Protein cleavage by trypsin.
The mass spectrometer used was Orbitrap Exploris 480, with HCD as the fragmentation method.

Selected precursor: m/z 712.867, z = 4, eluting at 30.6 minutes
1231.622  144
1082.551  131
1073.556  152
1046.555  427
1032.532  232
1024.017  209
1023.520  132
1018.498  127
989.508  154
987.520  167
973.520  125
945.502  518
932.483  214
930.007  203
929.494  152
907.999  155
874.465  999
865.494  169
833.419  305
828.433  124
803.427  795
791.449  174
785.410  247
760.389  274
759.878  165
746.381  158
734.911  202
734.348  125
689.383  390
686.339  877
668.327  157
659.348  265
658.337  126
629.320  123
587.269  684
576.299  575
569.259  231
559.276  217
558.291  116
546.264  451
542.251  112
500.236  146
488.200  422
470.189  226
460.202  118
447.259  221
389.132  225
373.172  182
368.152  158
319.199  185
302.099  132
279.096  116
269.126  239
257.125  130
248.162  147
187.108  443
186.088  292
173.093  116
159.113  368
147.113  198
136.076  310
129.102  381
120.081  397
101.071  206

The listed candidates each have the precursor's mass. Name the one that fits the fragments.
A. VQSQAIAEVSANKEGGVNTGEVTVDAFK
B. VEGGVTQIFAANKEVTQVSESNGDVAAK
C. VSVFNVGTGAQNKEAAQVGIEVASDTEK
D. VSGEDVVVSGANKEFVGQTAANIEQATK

Answer: D

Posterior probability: 99%
Peaks accounted for: 101.071: imm. Q, 120.081: imm. F, 129.102: y1-H2O+, 147.113: y1+, 159.113: a2+, 173.093: internal TA, 186.088: internal AN, 187.108: b2+, 248.162: y2+, 257.125: internal AAN, 302.099: internal GED, 319.199: y3+, 373.172: b4+, 389.132: internal SGED, 447.259: y4+, 460.202: a5+, 470.189: b5-H2O+, 488.200: b5+, 558.291: y5-H2O+, 559.276: y5-NH3+, 569.259: b6-H2O+, 576.299: y5+, 587.269: b6+, 668.327: b7-H2O+, 686.339: b7+, 689.383: y6+, 759.878: b15++, 785.410: b8+, 803.427: y7+, 874.465: y8+, 945.502: y9+, 1023.520: b21++, 1024.017: y20-NH3++, 1032.532: y20++, 1046.555: y10+, 1073.556: y21-NH3++, 1231.622: y12+